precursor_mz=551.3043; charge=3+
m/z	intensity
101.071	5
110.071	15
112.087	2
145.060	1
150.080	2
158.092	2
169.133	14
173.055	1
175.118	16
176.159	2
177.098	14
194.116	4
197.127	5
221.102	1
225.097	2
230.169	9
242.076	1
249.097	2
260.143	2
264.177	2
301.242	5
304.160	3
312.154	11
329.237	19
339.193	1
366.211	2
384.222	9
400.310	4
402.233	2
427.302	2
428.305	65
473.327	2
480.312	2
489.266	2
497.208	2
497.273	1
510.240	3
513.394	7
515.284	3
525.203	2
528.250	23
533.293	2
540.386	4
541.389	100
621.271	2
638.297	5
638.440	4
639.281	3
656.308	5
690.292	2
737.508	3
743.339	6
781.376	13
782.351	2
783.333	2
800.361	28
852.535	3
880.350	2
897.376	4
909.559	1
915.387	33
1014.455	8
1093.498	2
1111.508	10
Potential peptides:
#1 (tmt)-VVIPVDGSQHSER (confident, 99%)
Modified residues: a TMT 6/10/11-plex tag on the N-terminus
Monoisotopic mass: 1650.8892 Da
Precursor error: +1.1 ppm
Backbone bonds with an ion: 11 of 12
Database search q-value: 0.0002
Protein match: UspA domain-containing protein (NEMVEDRAFT_v1g236658, A7RUS8)
Position in protein: 9-21
Annotation: 541.389 b3; 428.305 b2; 915.387 y8; 800.361 y7; 528.250 y4; 329.237 b1; 175.118 y1; 110.071 immonium H; 169.133 PV-CO internal; 312.154 PVD internal; 1111.508 y10; 230.169 intact tag; 1014.455 y9; 513.394 a3; 743.339 y6; 301.242 a1; 101.071 immonium Q; 656.308 y5; 638.297 y5-H2O; 197.127 PV internal; 400.310 a2; 638.440 b4; 897.376 y8-H2O; 639.281 y5-NH3; 852.535 b6; 304.160 y2; 737.508 b5; 510.240 y4-H2O; 783.333 y7-NH3; 225.097 HS internal; 1093.498 y10-H2O; 112.087 immonium R-NH3; 158.092 y1-NH3; 782.351 y7-H2O; 145.060 GS internal; 173.055 DG internal; 909.559 b7

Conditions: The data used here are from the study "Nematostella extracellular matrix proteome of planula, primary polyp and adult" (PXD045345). Source organism: Nematostella vectensis. Conditions of this sample: material: decellularized mesoglea (extracellular matrix). The protease here was trypsin. MS instrument: Q Exactive.